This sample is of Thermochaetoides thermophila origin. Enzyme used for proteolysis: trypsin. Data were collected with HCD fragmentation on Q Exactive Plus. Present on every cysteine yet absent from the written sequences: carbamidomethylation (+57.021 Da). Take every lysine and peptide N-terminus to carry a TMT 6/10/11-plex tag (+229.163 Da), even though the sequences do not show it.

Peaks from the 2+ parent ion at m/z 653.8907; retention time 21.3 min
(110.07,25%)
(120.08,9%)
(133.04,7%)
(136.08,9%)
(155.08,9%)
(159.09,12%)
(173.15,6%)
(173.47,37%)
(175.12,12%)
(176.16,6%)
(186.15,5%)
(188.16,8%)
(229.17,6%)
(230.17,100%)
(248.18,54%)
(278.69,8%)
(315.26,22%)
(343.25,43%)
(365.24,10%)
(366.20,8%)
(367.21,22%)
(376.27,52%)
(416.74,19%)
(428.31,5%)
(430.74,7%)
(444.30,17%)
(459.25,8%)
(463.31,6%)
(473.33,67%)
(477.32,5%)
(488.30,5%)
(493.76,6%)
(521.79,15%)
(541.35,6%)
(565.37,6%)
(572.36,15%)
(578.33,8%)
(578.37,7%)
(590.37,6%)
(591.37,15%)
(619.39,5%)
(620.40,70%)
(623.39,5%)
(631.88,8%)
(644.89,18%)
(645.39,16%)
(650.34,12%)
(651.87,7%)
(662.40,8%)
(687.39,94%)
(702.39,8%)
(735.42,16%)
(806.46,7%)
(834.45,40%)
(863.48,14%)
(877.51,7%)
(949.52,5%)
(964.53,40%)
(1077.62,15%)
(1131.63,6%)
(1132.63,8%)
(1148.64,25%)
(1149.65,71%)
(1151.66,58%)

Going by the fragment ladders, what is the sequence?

The neutral mass calculated from the precursor m/z 653.8907 and charge 2+ is 1305.767 Da.

Stepping through the y ions from the C-terminus, beginning from water plus a proton (19.018):
y1 376.27: +357.25 = K(+229.16)
y2 473.33: +97.06 = P
y3 620.40: +147.07 = F
y4 735.42: +115.02 = D
y5 863.48: +128.06 = Q
y6 964.53: +101.05 = T
Intact peptide (MH+) less the final y ion: 342.24 = L/I with the terminal +229.16

From a start of one proton (1.007), the b ions read from the N-terminal end:
b1 343.25: +342.24 = L/I with the terminal +229.16
b2 444.30: +101.05 = T
b3 572.36: +128.06 = Q
b4 687.39: +115.03 = D
b5 834.45: +147.06 = F
(MH+ - H2O) less the final b ion: 454.31 = tentatively K(+229.16) + P, order unknown

The peptide in the match is LTQDFPK, at 1305.770 Da by calculation. Note that the steps do not separate L from I.

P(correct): 0.99
Annotated peaks: 120.08 [imm. F], 230.17 [whole tag], 315.26 [a1+], 343.25 [b1+], 376.27 [y1+], 444.30 [b2+], 473.33 [y2+], 572.36 [b3+], 620.40 [y3+], 687.39 [b4+], 735.42 [y4+], 806.46 [a5+], 834.45 [b5+], 863.48 [y5+], 964.53 [y6+]